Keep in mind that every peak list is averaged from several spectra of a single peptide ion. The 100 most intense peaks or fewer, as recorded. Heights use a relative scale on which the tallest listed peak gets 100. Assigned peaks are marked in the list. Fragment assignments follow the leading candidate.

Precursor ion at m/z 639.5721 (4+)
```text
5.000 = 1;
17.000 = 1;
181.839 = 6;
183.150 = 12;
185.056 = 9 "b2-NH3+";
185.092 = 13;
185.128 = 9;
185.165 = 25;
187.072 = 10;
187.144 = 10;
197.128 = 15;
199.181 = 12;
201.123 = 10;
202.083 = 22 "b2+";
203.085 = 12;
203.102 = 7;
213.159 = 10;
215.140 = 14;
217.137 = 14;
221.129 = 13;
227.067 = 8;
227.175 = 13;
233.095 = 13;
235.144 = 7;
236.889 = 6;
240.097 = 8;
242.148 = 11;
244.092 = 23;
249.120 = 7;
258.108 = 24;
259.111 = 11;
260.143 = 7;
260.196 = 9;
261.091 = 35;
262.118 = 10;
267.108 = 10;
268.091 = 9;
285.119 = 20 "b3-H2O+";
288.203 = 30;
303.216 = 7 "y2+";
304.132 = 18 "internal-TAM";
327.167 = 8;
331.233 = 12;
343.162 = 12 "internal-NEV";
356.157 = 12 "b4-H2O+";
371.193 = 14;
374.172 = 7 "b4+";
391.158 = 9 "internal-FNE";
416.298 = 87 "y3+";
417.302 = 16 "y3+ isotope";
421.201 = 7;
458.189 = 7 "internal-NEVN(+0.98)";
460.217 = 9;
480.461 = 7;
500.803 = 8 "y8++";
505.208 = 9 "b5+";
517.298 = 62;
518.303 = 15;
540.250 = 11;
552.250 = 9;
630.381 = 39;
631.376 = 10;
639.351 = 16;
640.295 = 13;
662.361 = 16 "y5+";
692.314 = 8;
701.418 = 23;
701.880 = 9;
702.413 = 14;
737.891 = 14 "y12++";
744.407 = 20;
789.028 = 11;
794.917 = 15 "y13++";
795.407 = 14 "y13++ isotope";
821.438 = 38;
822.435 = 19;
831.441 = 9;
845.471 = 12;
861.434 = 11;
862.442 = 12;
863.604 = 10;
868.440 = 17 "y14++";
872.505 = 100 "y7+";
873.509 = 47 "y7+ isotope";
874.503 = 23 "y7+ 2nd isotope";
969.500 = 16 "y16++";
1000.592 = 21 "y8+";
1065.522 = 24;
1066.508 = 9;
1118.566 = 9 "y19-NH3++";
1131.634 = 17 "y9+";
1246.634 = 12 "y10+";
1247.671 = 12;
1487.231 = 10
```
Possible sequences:
  NSTAMLTTFNEVN(+0.98)MKPIMDLRK	0.95
  NSTAMLTTFN(+0.98)EVNMKPIMDLRK	0.05
The doubt is over which residue is modified.
Modifications: deamidation on N13
Backbone bonds with an ion: 14 of 21
Source protein: Dihydrolipoyllysine-residue succinyltransferase component of 2-oxoglutarate dehydrogenase complex (sucB, P0AFG6)
Residues: 197-218
Order not shown by the fragments: N1-S2, T3-A4, E11-V12, P16-I17, M18-D19, R21-K22

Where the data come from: Source organism: Escherichia coli. Note that fragmentation was by HCD.